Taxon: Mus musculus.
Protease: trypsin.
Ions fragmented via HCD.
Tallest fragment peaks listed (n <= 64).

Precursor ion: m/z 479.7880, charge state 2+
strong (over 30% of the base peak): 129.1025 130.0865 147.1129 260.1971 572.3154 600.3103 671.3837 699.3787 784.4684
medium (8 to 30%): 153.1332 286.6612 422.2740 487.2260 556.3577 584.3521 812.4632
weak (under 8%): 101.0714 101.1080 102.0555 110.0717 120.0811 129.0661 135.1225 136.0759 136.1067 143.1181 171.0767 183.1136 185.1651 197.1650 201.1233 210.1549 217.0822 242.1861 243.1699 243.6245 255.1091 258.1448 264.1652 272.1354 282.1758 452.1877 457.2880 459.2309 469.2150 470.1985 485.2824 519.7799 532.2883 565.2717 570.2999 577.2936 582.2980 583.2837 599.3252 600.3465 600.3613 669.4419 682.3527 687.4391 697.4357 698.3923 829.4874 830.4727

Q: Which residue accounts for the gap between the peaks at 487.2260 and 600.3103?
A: The match is leucine or isoleucine (L/I): gap 113.0843, residue mass 113.0841.

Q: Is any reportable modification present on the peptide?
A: No, nothing to report.

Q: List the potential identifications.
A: DRAGSIVLK
ID confidence: confident

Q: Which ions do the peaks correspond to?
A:
101.0714: int. AG-28
101.1080: immonium K
129.0661: int. AG
129.1025: y1-18
130.0865: y1-17
147.1129: y1
183.1136: int. SI-18
201.1233: int. SI
242.1861: y2-18
243.1699: y2-17
255.1091: b2-17
258.1448: int. GSI
260.1971: y2
272.1354: b2
422.2740: y8^2
459.2309: a5
469.2150: b5-18
470.1985: b5-17
487.2260: b5
572.3154: a6
582.2980: b6-18
583.2837: b6-17
600.3103: b6
671.3837: a7
682.3527: b7-17
687.4391: y7
699.3787: b7
784.4684: a8
812.4632: b8

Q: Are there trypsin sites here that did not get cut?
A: Yes, 1: after R2.

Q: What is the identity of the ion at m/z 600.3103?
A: At m/z 600.3103: b6, corresponding to the first 6 residues (DRAGSI), charge 1+.

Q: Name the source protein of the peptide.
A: Actin-related protein 2/3 complex subunit 5 (Arpc5, Q9CPW4), residues 73 to 81.

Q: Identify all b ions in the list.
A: b2, b5, b6, b7 and b8.